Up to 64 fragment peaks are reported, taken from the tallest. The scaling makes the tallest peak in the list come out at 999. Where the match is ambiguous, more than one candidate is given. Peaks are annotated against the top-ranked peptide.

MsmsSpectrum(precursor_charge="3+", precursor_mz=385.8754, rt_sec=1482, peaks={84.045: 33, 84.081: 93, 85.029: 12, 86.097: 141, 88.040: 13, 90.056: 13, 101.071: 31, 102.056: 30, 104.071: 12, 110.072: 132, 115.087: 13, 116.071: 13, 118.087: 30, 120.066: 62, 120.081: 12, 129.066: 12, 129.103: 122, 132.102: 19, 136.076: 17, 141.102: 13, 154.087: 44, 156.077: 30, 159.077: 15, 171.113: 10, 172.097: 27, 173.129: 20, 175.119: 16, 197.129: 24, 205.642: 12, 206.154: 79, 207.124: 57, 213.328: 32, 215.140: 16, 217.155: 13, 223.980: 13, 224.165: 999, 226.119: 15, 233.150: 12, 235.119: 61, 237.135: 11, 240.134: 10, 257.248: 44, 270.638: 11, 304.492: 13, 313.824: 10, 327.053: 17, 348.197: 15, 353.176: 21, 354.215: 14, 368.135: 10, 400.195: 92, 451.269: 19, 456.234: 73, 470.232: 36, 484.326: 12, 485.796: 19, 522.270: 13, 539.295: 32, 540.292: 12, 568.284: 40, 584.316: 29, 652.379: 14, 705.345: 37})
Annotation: y1 at 118.09 | y2 at 217.16 | y3 at 354.22 | y4 at 451.27 | b3 at 400.20 | b5 at 568.28 | b6 at 705.35 | b6^2+ at 353.18 | b8^2+ at 470.23 | a5 at 540.29 | imm Q-NH3 at 84.05 | imm D at 88.04 | imm Q at 101.07 | imm H at 110.07
Sequences that fit: {"RQDPAHPHVV": 0.90}
Modifications: none | Calculated mass: 1154.5945 Da | Explained intensity: 18% | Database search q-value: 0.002 | Organism: Homo sapiens | Precursor neutral mass: 1154.604 Da | Residues the ladder does not order: R1-D3, P4-A5

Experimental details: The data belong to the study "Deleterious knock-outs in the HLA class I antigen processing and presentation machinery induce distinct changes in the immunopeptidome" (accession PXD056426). Organism of origin: Homo sapiens. Sample conditions: strain: HAP1; material: cultured cells; extract: HLA class I immunopeptides (W6/32 immunoprecipitation). The peptides were measured without protease digestion. The peptide ions were fragmented by HCD; the mass spectrometer was Q Exactive HF.